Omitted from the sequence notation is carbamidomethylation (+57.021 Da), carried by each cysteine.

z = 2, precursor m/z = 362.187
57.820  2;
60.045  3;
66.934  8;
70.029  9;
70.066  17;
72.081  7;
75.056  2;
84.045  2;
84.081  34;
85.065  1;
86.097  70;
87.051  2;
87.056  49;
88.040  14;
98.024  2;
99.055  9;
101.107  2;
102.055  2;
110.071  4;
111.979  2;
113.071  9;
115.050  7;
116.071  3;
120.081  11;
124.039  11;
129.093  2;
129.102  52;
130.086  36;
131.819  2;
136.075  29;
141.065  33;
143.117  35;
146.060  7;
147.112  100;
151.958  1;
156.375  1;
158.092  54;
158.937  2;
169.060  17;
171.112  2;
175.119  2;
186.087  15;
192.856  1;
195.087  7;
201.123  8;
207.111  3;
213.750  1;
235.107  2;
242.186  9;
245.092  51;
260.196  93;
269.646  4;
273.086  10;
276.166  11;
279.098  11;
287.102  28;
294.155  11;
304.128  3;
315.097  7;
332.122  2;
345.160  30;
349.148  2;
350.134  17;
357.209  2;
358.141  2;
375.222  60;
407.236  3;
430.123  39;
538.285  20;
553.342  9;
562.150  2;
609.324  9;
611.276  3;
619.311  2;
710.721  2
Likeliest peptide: GGAYEVK [medium, 75%]
Neutral mass: 722.359 Da
Fragment annotation: y1 = 147.11; y3 = 375.22; y4 = 538.29; y4++ = 269.65; y5 = 609.32; b2 = 115.05; b3 = 186.09; b4 = 349.15; y1-H2O = 129.10; y1-NH3 = 130.09; y3-H2O = 357.21; a2 = 87.06; a3 = 158.09; immonium V = 72.08; immonium E-H2O = 84.05; immonium K-NH3 = 84.08; immonium K = 101.11; immonium E = 102.06; immonium Y = 136.08

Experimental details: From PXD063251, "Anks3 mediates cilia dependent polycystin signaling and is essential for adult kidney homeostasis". The sample material stems from Mus musculus. Recorded for this sample: strain: Pkd1 flox/flox; Pax8rtTA; TetOCre; material: primary kidney cell culture; extract: anti-Anks3 immunoprecipitate, 75 kDa gel band. Protein digestion was performed with trypsin. MS used: Q Exactive Plus.